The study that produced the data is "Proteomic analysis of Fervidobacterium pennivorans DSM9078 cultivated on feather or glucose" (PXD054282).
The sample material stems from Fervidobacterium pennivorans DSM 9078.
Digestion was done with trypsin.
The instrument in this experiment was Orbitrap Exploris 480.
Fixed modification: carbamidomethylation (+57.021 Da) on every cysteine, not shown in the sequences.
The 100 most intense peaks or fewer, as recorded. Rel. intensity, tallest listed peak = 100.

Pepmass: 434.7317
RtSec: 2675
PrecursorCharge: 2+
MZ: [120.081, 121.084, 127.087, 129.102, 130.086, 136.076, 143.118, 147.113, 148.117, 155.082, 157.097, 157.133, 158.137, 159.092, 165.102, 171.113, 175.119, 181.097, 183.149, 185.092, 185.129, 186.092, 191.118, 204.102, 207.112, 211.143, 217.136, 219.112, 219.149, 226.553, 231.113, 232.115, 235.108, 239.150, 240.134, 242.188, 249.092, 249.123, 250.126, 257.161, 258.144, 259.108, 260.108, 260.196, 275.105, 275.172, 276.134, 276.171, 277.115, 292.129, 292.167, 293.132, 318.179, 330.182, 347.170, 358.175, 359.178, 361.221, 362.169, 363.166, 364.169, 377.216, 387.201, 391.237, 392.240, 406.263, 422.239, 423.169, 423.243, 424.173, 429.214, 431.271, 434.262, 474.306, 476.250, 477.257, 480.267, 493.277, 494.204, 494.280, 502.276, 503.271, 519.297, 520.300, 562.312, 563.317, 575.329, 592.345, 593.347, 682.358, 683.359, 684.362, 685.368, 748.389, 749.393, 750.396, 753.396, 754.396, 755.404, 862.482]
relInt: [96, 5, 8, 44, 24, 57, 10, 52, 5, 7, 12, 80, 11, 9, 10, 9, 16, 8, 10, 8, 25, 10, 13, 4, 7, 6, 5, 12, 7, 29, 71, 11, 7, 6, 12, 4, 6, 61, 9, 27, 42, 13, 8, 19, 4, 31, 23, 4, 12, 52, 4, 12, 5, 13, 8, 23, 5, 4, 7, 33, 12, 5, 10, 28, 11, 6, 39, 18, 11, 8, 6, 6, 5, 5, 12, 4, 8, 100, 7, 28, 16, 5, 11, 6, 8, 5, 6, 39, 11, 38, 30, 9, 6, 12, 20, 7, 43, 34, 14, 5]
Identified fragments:
y1 +K 147.11
y2 +Q 275.17
y3 +F 422.24
y4 +A 493.28
y5 +V 592.35
b2 +EF 277.12
y1-H2O 129.10
y1-NH3 130.09
y2-H2O 257.16
y2-NH3 258.14
y4-NH3 476.25
b2-H2O 259.11
b3-H2O 358.18
b4-H2O 429.21
a2 249.12
int. FVA 318.18
int. AFQ 347.17
immonium F 120.08
immonium F 13C 121.08
y1 13C 148.12
a2 13C 250.13
b3-H2O 13C 359.18
y3 13C 423.24
y4-NH3 13C 477.26
y4 13C 494.28
y5 13C 593.35
Ranking:
1. EFVAFQK (0.99)
Mods: none | Theoretical neutral mass: 867.4491 Da | Precursor error: -0.2 ppm | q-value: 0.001 | Protein: Peroxiredoxin (Ferpe_1805, H9UEB5) | Species: Fervidobacterium pennivorans | Measured neutral mass: 867.449 Da | Order taken from the database: E1-F2